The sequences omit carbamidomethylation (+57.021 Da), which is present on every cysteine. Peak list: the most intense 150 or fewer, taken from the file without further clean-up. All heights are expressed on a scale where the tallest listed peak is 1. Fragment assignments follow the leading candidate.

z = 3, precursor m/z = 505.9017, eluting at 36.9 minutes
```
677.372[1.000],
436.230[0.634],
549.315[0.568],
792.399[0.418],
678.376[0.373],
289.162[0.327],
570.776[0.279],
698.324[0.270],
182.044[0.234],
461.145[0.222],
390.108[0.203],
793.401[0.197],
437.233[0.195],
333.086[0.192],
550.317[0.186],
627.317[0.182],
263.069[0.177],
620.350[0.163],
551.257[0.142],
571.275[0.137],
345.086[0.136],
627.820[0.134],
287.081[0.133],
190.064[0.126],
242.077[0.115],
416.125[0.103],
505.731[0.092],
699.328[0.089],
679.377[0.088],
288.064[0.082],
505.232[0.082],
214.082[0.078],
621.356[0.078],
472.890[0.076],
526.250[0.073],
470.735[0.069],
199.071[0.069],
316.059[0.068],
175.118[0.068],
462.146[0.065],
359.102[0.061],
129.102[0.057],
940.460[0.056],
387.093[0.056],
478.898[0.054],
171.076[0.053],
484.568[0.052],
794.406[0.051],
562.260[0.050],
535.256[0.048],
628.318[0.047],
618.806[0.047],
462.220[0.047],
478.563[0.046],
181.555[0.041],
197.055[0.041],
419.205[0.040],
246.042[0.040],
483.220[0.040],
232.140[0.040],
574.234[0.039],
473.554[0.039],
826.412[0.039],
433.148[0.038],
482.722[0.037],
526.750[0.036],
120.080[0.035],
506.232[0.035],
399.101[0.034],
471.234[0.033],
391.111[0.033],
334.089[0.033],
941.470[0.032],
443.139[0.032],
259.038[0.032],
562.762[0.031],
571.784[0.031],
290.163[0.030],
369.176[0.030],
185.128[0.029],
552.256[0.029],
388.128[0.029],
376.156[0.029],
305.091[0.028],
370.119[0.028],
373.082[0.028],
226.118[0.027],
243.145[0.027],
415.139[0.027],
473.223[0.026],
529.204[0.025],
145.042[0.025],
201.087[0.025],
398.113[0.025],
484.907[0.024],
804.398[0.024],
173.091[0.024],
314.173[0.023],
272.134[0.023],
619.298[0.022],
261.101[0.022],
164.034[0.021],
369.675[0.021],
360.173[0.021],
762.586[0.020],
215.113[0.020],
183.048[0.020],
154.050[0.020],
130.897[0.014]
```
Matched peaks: 120.08 Imm-F, 175.12 y1, 199.07 b2-CH4SO, 263.07 b2, 314.17 internal-IAE, 376.16 b3, 419.21 y3-NH3, 436.23 y3, 437.23 y3 isotope, 462.22 y7-NH3++, 470.74 y7++, 471.23 y7++ isotope, 483.22 b8++, 484.57 p-CH4SO+++, 484.91 p-CH4SO+++ isotope, 526.25 y8-H2O++, 526.75 y8-H2O++ isotope, 535.26 y8++, 551.26 y4, 552.26 y4 isotope, 562.26 y9-NH3++, 562.76 y9-NH3++ isotope, 570.78 y9++, 571.28 y9++ isotope, 618.81 y10-NH3++, 627.32 y10++, 627.82 y10++ isotope, 628.32 y10++ 2nd isotope, 698.32 y5, 699.33 y5 isotope, 940.46 y7, 941.47 y7 isotope
Top candidate: DM[Oxidation]IAENKFDNFR
Conf.: strong, 95%
Intensity explained: 31%; Bonds covered: 8 of 11; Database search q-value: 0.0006; Observed mass: 1514.683 Da; Stretches of unproven order: D1-M2, N6-K7, N10-F11

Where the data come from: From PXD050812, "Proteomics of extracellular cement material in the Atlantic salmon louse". The sample comes from Lepeophtheirus salmonis. Peptides were generated by digestion with trypsin. Instrument and fragmentation method: Orbitrap Eclipse, HCD.